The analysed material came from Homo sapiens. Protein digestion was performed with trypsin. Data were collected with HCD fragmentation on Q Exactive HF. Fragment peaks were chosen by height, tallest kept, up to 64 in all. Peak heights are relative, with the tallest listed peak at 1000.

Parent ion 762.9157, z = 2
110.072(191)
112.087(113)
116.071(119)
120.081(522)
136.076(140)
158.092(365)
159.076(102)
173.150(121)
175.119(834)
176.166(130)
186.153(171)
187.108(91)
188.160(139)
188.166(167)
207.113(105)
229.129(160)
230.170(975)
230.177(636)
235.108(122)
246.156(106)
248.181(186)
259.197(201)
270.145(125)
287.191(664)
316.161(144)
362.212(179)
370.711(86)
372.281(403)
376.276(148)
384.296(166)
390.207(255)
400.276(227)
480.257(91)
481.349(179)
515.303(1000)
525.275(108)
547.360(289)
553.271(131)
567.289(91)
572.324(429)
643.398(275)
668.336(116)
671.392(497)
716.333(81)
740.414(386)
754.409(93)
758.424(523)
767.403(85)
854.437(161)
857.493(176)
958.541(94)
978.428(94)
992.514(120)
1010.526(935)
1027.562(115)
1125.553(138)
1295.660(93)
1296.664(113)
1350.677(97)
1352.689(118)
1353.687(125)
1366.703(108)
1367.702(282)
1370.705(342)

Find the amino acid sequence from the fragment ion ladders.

The precursor is at m/z 762.9157, its charge is 2+, and its neutral mass is 1523.817 Da.

With water plus a proton (19.018) as the starting point, the y ladder from the C-terminus reads:
y1 175.119: +156.101 = R
y2 246.156: +71.037 = A
y4 480.257: +234.101 = a gap that may be A + Y, or F + S, or H + P (this step gives no order)
y5 567.289: +87.032 = S
y6 668.336: +101.047 = T
y7 767.403: +99.067 = V
y8 854.437: +87.034 = S
y(n) 1010.526: +156.089 = a gap that may be R, or G + V (this step gives no order)
y(n) 1125.553: +115.027 = D
Mass difference, last y ion to MH+: 399.27 = a gap that may be A + V, or G + L/I, after taking off the terminal +229.16 (this step gives no order)

b ions in order from the N-terminus, measured from a proton (1.007):
b1 287.191: +286.184 = G with the terminal +229.16
b2 400.276: +113.085 = L/I
b3 515.303: +115.027 = D
b4 572.324: +57.021 = G
b5 671.392: +99.068 = V
b6 758.424: +87.032 = S
b7 857.493: +99.069 = V
b8 958.541: +101.048 = T

Sequence with mass gaps: (+229.16)-GLDGVSVTS<234.101>AR. I and L are not distinguished.

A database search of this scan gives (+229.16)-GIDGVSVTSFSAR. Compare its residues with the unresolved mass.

FS accounts for the 234.101 gap (calc. 234.100).
The peptide's calculated mass is 1523.815 Da.

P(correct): 0.99
Fragment ions:
112.087	imm(R-17)
120.081	imm(F)
158.092	y1-17
159.076	int. SA
175.119	y1
187.108	int. VS
207.113	int. SF-28
229.129	y2-17
230.170	intact tag
235.108	int. SF
246.156	y2
259.197	a1
287.191	b1
316.161	y3-17
372.281	a2
400.276	b2
480.257	y4
515.303	b3
567.289	y5
572.324	b4
643.398	a5
668.336	y6
671.392	b5
740.414	b6-18
758.424	b6
767.403	y7
854.437	y8
857.493	b7
958.541	b8
992.514	y10-18
1010.526	y10
1027.562	b9-18
1125.553	y11